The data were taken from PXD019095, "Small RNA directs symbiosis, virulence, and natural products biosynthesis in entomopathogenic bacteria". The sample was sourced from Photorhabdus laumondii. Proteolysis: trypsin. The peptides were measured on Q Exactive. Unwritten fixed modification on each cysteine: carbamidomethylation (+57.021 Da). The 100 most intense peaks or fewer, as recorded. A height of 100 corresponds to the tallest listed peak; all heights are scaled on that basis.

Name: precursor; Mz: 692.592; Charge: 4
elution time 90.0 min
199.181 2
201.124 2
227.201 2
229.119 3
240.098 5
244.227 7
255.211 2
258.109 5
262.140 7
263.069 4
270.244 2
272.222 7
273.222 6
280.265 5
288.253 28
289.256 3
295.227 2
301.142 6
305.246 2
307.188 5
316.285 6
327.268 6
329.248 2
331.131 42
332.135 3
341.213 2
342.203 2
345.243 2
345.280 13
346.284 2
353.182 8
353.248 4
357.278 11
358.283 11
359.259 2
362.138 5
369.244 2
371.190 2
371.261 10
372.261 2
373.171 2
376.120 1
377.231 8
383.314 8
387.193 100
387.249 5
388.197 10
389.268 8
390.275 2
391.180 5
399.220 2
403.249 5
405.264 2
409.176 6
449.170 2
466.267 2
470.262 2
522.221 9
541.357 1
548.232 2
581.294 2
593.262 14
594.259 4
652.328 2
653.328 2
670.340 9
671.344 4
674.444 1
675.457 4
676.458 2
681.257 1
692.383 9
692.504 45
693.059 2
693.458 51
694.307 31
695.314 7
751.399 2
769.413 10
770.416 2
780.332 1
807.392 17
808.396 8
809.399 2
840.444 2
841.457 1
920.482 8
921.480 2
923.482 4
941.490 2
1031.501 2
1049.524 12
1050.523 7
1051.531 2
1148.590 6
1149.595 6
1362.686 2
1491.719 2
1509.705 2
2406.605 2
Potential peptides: {"EQILDAVATMSVM[+15.9949]DVVELITAMEDK": "70%", "EQILDAVATM[+15.9949]SVMDVVELITAMEDK": "25%"}
Same sequence; the site is what is uncertain.
Protein: Large ribosomal subunit protein bL12 (rplL, Q7N9A5)
Location: 6-30
Organism: Photorhabdus laumondii
Neutral mass: 2766.339 Da
Identified fragments (first sequence): 262.140 is y2 | 391.180 is y3 | 522.221 is y4 | 593.262 is y5 | 694.307 is y6 | 807.392 is y7 | 920.482 is y8 | 1049.524 is y9 | 1148.590 is y10 | 1362.686 is y12 | 1509.705 is y13 | 258.109 is b2 | 371.190 is b3 | 670.340 is b6 | 769.413 is b7 | 840.444 is b8 | 941.490 is b9 | 373.171 is y3-18 | 1031.501 is y9-18 | 1491.719 is y13-18 | 240.098 is b2-18 | 353.182 is b3-18 | 466.267 is b4-18 | 581.294 is b5-18 | 652.328 is b6-18 | 653.328 is b6-17 | 751.399 is b7-18 | 923.482 is b9-18 | 342.203 is internal ILD | 362.138 is internal VM[+15.9949]D | 376.120 is internal MED | 399.220 is internal LDAV | 449.170 is internal SVM[+15.9949]D | 470.262 is internal QILD | 594.259 is y5 13C | 671.344 is b6 13C | 695.314 is y6 13C | 770.416 is b7 13C | 808.396 is y7 13C | 809.399 is y7 13C2 | 841.457 is b8 13C | 921.480 is y8 13C | 1050.523 is y9 13C | 1051.531 is y9 13C2 | 1149.595 is y10 13C